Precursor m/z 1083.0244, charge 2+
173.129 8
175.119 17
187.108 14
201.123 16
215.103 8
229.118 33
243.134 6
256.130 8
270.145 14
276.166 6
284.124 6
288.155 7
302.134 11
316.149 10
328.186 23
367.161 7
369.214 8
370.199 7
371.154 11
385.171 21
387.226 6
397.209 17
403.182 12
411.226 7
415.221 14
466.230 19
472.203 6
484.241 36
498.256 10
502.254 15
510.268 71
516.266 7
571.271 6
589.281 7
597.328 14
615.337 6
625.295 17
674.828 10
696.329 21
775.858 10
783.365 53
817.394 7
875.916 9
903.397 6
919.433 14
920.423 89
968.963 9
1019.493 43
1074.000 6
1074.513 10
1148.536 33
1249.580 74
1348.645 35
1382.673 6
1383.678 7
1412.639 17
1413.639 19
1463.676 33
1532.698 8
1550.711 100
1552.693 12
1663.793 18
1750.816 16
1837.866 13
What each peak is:
ion	m/z
y1	175.119
int. VS	187.108
a2	201.123
int. DV	215.103
b2	229.118
int. SSI-H2O	270.145
y2	276.166
int. DVS-H2O	284.124
int. SSI	288.155
int. DVS	302.134
int. ISD	316.149
b3	328.186
a4	387.226
b4-H2O	397.209
int. SISD	403.182
b4	415.221
b5-H2O	484.241
b5	502.254
y4	510.268
b6-H2O	597.328
b6	615.337
y5	625.295
y12(2+)	674.828
y6	696.329
y14(2+)	775.858
y7	783.365
b8	817.394
y16(2+)	875.916
y8-NH3	903.397
y17(2+)	919.433
y8	920.423
y18(2+)	968.963
y9	1019.493
parent-NH3(2+)	1074.513
y10	1148.536
y11	1249.580
y12	1348.645
b13	1382.673
b13 13C	1383.678
y13	1463.676
y14-H2O	1532.698
y14	1550.711
y15	1663.793
y16	1750.816
y17	1837.866
Rank 1: LDVSSISDVTEVHSADSFTR
Estimated probability: 99%
Modifications: none | Chemical formula: C91H145N25O36 | Cleavages seen: 17 of 19 | Source protein: Probable electron transfer flavoprotein subunit alpha, mitochondrial (F27D4.1, Q93615) | Position in protein: 128-147 | Species: Caenorhabditis elegans | Precursor neutral mass: 2164.034 Da | Stretches of unproven order: L1-D2, S17-F18

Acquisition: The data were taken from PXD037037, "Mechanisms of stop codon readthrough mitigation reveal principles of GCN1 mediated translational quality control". The study's record names Caenorhabditis elegans and Homo sapiens. The peptides come from proteins digested with trypsin. Run on Q Exactive HF, fragmented with HCD.